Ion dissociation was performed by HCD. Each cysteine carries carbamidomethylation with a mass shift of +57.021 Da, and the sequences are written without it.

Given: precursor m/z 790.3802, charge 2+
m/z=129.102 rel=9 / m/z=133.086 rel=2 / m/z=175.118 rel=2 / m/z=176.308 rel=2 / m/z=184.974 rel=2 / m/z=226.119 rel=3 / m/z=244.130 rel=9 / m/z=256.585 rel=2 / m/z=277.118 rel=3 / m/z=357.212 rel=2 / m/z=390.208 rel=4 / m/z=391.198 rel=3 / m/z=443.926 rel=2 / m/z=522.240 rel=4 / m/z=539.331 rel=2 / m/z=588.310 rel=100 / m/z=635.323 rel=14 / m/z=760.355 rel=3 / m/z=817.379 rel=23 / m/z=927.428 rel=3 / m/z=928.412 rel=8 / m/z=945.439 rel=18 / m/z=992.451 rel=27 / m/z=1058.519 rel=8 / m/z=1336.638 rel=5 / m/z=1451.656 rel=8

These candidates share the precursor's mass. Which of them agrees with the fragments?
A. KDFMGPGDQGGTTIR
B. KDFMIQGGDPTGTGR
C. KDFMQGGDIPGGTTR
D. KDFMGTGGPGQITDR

(B)

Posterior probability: 99%
Peak labels:
175.118	y1
226.119	b2-H2O
244.130	b2
390.208	y4
391.198	b3
522.240	b4
588.310	y6
635.323	b5
760.355	y8
817.379	y9
927.428	y10-H2O
928.412	y10-NH3
945.439	y10
992.451	b9
1058.519	y11
1336.638	y13
1451.656	y14